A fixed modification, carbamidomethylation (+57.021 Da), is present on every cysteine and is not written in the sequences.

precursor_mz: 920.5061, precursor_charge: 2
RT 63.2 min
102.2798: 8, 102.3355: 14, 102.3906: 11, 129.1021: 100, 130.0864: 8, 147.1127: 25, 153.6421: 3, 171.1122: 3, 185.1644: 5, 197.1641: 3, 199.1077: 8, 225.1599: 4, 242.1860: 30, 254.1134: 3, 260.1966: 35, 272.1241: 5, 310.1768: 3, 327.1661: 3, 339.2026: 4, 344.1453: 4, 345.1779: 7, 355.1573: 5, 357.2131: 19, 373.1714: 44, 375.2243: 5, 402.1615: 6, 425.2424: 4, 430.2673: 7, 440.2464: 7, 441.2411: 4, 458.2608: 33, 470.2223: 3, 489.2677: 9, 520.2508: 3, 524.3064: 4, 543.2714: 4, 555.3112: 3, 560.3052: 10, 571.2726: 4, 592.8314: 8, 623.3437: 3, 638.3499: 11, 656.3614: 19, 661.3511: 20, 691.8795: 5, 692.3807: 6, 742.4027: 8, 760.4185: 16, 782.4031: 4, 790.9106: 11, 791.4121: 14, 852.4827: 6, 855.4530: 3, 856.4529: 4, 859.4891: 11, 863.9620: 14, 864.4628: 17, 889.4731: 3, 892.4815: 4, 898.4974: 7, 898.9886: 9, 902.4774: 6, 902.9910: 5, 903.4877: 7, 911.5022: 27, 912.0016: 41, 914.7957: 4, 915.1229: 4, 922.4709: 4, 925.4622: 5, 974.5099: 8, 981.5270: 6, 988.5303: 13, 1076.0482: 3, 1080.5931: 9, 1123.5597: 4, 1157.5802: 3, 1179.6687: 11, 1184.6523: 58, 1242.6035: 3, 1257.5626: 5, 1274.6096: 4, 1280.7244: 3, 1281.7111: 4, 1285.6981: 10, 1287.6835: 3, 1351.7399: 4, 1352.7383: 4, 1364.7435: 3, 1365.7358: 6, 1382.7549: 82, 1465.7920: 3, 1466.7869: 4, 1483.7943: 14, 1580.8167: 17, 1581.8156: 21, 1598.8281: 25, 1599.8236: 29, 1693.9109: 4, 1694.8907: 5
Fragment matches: y1 +K = 147.1127, y2 +I = 260.1966, y3 +D = 375.2243, y4 +N = 489.2677, y5 +A = 560.3052, y6 +T = 661.3511, y7 +V = 760.4185, y8 +V = 859.4891, y9 +E = 988.5303, y11 +PV = 1184.6523, y11++ = 592.8314, y12 +T = 1285.6981, y13 +P = 1382.7549, y13++ = 691.8795, y14 +T = 1483.7943, y14++ = 742.4027, y15 +D = 1598.8281, y16++ +K = 863.9620, b2 +LK = 242.1860, b3 +D = 357.2131, b4 +T = 458.2608, b5 +P = 555.3112, b6 +T = 656.3614, b8 +PV = 852.4827, b9 +E = 981.5270, b10 +V = 1080.5931, b11 +V = 1179.6687, b13 +TA = 1351.7399, b14 +N = 1465.7920, b15 +D = 1580.8167, b15++ = 790.9106, b16 +I = 1693.9109, y1-H2O = 129.1021, y1-NH3 = 130.0864, y5-NH3 = 543.2714, y13-H2O = 1364.7435, y13-NH3 = 1365.7358, y16-NH3++ = 855.4530, b2-NH3 = 225.1599, b3-H2O = 339.2026, b4-H2O = 440.2464, b6-H2O = 638.3499, b15-NH3++ = 782.4031, a4 = 430.2673, precursor-H2O++ = 911.5022, precursor-NH3++ = 912.0016, int(TP-CO) = 171.1122, int(TP) = 199.1077, int(KDT-H2O) = 327.1661, int(KDT) = 345.1779, int(TAND) = 402.1615, int(PVEV) = 425.2424, int(PVEVV) = 524.3064, int(PTPVEV) = 623.3437, y13++ 13C = 692.3807, b15++ 13C = 791.4121, y16++ 13C = 864.4628, b13 13C = 1352.7383, b14 13C = 1466.7869, b15 13C = 1581.8156, y15 13C = 1599.8236
Sequence: LKDTPTPVEVVTANDIK
Conf.: 99%
Close rivals: none
Molecular formula: C81H138N20O28
Precursor mass error: -0.7 ppm
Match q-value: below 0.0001

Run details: Digestion enzyme: trypsin. Mass spectrometer: Orbitrap Exploris 480. Fragmentation method: HCD.